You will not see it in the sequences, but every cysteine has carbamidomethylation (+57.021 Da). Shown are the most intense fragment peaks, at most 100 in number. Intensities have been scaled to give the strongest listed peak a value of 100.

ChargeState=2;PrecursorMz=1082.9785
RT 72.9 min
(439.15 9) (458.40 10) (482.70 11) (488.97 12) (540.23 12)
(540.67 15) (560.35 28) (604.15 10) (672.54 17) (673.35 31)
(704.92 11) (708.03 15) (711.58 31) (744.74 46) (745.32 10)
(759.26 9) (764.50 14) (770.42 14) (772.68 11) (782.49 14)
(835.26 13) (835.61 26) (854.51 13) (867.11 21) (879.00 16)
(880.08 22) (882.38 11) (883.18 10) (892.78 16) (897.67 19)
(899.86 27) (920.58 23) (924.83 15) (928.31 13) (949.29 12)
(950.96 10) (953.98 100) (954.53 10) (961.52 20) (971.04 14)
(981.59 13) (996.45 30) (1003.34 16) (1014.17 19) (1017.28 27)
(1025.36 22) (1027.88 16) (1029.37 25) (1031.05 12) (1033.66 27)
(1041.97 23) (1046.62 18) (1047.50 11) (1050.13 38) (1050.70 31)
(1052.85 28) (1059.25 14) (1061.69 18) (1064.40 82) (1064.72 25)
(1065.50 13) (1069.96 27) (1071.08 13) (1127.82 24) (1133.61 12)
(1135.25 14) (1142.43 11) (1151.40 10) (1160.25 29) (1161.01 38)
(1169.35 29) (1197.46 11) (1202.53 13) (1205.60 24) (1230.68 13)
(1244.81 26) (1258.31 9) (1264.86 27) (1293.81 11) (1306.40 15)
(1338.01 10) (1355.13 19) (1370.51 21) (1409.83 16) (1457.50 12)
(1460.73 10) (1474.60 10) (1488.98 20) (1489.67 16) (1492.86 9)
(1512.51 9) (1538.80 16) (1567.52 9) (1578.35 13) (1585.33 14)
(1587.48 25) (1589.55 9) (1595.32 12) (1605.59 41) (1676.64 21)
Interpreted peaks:
y18^2: 953.98
b14: 1605.59
b9: 1050.13
y7: 673.35
y6: 560.35
y12: 1244.81
b15: 1676.64
b13-H2O: 1474.60
Call: EEPGESEYEQSQVLAAGADR
Match confidence: strong
Runners-up: -
Mass error: -6.1 ppm
Share of listed intensity explained: 15%
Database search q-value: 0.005
Source protein: UDP-N-acetylglucosamine--peptide N-acetylglucosaminyltransferase SPINDLY (AB1Y20_009950, A0AB34K5U3)

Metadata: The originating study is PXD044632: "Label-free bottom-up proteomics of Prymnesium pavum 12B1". The sample was prepared from Prymnesium parvum. Sample conditions: strain: 12B1; material: lyophilized cell pellet; extract: tryptic peptides (urea/SDS lysate). Protease: trypsin. Spectra were recorded on Orbitrap Fusion using CID fragmentation. Fragment tolerance: 0.5 m/z.